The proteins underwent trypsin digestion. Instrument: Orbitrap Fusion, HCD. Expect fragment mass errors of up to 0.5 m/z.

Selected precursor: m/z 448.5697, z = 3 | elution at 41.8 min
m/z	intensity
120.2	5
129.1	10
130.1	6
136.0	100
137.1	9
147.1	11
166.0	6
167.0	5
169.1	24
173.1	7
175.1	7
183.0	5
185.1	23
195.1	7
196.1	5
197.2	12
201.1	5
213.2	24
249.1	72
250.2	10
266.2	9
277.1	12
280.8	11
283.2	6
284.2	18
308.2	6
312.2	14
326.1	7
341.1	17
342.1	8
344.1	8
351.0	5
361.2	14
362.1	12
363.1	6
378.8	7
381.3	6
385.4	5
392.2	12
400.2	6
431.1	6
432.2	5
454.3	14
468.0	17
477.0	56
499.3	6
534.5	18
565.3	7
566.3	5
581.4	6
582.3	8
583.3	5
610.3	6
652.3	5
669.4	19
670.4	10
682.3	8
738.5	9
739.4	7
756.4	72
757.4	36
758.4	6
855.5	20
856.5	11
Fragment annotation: {"y1-H2O": 129.1, "immonium Y": 136.0, "y1": 147.1, "a2": 249.1, "y2-H2O": 266.2, "b2": 277.1, "y2": 284.2, "y3": 341.1, "y7++": 378.8, "b3": 392.2, "y4": 454.3, "y9-H2O++": 468.0, "y9++": 477.0, "y10++": 534.5, "y5-NH3": 565.3, "y5": 582.3, "y6-NH3": 652.3, "y6": 669.4, "y6 iso1": 670.4, "y7": 756.4, "y7 iso1": 757.4, "y8": 855.5, "y8 iso1": 856.5}
Interpretation: YIDPVSSQIGHK
Confidence: 99%
Formula: C60H94N16O19
Calculated mass: 1342.6881 Da
Error: -0.6 ppm
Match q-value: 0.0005
Peptide ends: one end was not made by the enzyme